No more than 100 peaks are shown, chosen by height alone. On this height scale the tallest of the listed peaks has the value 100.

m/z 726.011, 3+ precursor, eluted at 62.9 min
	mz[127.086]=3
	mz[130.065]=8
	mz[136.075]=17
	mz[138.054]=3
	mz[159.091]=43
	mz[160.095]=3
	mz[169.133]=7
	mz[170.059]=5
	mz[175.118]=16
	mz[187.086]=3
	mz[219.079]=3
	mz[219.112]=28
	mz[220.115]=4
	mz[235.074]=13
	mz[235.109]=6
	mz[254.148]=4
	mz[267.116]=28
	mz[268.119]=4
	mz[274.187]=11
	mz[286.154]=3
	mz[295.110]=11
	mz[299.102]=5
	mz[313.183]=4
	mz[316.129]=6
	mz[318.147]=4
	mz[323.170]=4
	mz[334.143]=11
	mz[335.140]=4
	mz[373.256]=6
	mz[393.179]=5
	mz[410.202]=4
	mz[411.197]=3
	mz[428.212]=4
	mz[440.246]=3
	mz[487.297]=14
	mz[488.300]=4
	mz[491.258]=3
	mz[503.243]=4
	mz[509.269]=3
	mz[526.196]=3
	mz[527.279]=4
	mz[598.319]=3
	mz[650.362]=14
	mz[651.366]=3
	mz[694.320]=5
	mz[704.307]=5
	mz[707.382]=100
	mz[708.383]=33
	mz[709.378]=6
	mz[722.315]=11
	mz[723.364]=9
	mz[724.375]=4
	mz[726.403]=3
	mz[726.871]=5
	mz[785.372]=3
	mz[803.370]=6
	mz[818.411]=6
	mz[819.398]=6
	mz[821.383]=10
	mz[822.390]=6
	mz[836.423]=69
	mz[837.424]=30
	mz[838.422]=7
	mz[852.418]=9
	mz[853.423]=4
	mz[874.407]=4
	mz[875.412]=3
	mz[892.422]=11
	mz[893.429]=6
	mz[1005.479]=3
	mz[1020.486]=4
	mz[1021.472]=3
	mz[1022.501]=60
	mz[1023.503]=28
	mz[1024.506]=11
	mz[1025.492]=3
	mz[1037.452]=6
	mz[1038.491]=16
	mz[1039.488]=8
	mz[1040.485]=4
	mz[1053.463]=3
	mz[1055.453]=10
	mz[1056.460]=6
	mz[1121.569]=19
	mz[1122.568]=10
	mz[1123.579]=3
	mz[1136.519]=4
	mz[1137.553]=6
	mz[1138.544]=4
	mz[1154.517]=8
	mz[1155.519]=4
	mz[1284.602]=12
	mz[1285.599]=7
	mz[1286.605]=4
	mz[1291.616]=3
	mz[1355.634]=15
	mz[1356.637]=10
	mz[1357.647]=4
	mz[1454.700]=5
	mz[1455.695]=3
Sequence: YMSSGPVVAM[+15.9949]VW[+15.9949]EGYNVVR (99%)
Modifications: oxidation on M10 and oxidation on W12; Formula: C97H146N24O29S2; Share of listed intensity explained: 61%; Bond coverage: 13 of 18; Protein match: Nucleoside diphosphate kinase, mitochondrial (NME4, O00746); Neutral mass: 2175.011 Da; Stretches of unproven order: Y1-M2, S3-G5, P6-V7, M10-V11
Explained peaks: 136.075 -> immonium Y | 159.091 -> immonium W | 160.095 -> immonium W M+1 | 175.118 -> y1 | 219.079 -> internal MS | 254.148 -> internal GPV | 267.116 -> a2 | 268.119 -> a2 M+1 | 274.187 -> y2 | 295.110 -> b2 | 318.147 -> internal VAM[+15.9949] | 373.256 -> y3 | 410.202 -> y7-NH3^2 | 487.297 -> y4 | 488.300 -> y4 M+1 | 526.196 -> b5 | 650.362 -> y5 | 651.366 -> y5 M+1 | 694.320 -> a7 | 704.307 -> b7-H2O | 707.382 -> y6 | 708.383 -> y6 M+1 | 722.315 -> b7 | 803.370 -> b8-H2O | 818.411 -> y7-H2O | 819.398 -> y7-NH3 | 821.383 -> b8 | 822.390 -> b8 M+1 | 836.423 -> y7 | 837.424 -> y7 M+1 | 838.422 -> y7 M+2 | 874.407 -> b9-H2O | 875.412 -> b9-H2O M+1 | 892.422 -> b9 | 893.429 -> b9 M+1 | 1020.486 -> y8-H2O | 1021.472 -> y8-NH3 | 1038.491 -> y8 | 1039.488 -> y8 M+1 | 1040.485 -> y8 M+2 | 1284.602 -> y10 | 1285.599 -> y10 M+1 | 1286.605 -> y10 M+2 | 1355.634 -> y11 | 1356.637 -> y11 M+1 | 1357.647 -> y11 M+2 | 1454.700 -> y12 | 1455.695 -> y12 M+1

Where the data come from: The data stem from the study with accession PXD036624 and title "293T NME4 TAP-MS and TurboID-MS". Taxonomy: Homo sapiens. Conditions of this sample: strain: HEK293T; material: cells; treatment: bait: NME4. Digest: trypsin. The instrument was Q Exactive HF, and the fragmentation method was HCD.